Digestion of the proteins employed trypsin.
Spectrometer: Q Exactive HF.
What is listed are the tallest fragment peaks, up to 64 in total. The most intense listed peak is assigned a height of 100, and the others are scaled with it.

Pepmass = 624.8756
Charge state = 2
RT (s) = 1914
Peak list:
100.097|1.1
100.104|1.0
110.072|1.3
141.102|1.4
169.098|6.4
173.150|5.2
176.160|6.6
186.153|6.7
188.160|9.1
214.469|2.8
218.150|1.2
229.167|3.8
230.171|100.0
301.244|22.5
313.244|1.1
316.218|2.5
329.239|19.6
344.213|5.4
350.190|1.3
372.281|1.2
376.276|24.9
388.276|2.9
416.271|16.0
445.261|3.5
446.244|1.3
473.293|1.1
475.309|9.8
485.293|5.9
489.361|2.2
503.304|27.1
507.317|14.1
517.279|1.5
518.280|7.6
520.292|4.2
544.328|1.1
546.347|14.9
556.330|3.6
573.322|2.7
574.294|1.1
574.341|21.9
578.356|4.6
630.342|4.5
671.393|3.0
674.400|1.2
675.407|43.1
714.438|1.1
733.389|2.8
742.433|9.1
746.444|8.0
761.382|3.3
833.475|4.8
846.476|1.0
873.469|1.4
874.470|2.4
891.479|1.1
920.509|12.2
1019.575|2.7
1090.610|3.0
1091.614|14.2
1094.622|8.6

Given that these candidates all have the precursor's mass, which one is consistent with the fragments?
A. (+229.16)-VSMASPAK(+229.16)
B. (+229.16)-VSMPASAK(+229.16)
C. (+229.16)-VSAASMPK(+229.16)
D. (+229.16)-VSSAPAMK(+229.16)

Option D. Count of matched b and y ions: 6 for A, 6 for B, 6 for C and 14 for D.

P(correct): 99%
Interpreted peaks: 141.10: AP-CO internal; 169.10: AP internal; 230.17: intact tag; 301.24: a1; 329.24: b1; 376.28: y1; 388.28: a2; 416.27: b2; 475.31: a3; 485.29: b3-H2O; 503.30: b3; 507.32: y2; 546.35: a4; 556.33: b4-H2O; 574.34: b4; 578.36: y3; 671.39: b5; 675.41: y4; 714.44: a6; 742.43: b6; 746.44: y5; 833.48: y6; 873.47: b7; 920.51: y7